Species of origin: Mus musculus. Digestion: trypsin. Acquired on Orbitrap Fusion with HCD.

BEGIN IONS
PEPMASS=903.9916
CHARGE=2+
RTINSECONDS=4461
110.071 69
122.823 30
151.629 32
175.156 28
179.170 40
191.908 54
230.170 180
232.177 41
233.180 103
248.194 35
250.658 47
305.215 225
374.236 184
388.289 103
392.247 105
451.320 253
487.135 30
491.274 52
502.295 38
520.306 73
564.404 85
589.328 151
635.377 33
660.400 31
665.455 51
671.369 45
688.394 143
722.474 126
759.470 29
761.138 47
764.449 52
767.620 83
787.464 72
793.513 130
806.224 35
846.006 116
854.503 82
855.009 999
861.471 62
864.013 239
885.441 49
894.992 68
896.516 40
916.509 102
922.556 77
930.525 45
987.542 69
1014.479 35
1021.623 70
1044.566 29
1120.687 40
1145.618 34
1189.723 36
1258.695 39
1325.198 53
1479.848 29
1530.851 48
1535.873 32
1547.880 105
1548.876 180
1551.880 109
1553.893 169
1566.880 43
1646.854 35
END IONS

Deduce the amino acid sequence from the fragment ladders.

The precursor, m/z 903.9916 with charge state 2+, has neutral mass 1805.969 Da.

y ladder, read from the C-terminal end, beginning with water plus a proton (19.018):
y1 451.320: +432.302 = K(+304.21)
y2 564.404: +113.084 = L/I
y3 665.455: +101.051 = T
y4 722.474: +57.019 = G
y5 793.513: +71.039 = A
y6 922.556: +129.043 = E
y7 1021.623: +99.067 = V
y8 1120.687: +99.064 = V
From the end of the y ladder to the whole peptide (MH+): 686.29 = unidentified residues

b ladder, read from the N-terminal end, beginning with a proton (1.007):
b1 392.247: +391.240 = S with the terminal +304.21
b2 520.306: +128.059 = Q
b ion 885.441: +365.135 = unidentified residues
b ion 1014.479: +129.038 = E

The complement of y 1120.687 lies 166.99 from b 520.306: S(+79.97)

Assigned peptide (tmtpro)-SQS(ph)VVEAGTLK(tmtpro), theoretical mass 1805.979 Da. Note that the steps do not separate L from I.

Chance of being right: 99%
Fragment annotation:
  305.215 whole tag
  392.247 b1
  451.320 y1
  502.295 b2-18
  520.306 b2
  564.404 y2
  589.328 b3-98
  665.455 y3
  688.394 b4-98
  722.474 y4
  787.464 b5-98
  793.513 y5
  855.009 parent-98^2+
  885.441 b5
  894.992 parent-18^2+
  916.509 b6-98
  922.556 y6
  987.542 b7-98
  1014.479 b6
  1021.623 y7
  1044.566 b8-98
  1120.687 y8
  1145.618 b9-98
  1189.723 y9-98
  1258.695 b10-98